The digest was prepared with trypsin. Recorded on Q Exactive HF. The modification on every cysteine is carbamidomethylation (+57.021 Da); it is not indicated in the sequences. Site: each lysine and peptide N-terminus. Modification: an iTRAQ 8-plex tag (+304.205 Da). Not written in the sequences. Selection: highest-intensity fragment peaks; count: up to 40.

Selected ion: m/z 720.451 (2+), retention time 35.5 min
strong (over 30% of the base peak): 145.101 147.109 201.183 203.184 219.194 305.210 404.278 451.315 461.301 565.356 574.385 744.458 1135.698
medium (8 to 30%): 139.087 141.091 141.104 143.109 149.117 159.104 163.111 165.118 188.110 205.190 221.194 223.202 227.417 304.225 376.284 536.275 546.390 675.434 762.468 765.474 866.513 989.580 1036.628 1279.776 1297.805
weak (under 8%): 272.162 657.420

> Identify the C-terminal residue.
Lysine, written K.

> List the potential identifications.
VGITSINK
Reliability: 0.99

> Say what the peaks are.
451.32: y1
565.36: y2
765.47: y4
866.51: y5
1036.63: y7
404.28: b1
461.30: b2
574.39: b3
675.43: b4
762.47: b5
989.58: b7
657.42: b4-H2O
744.46: b5-H2O
376.28: a1
546.39: a3
305.21: cleaved tag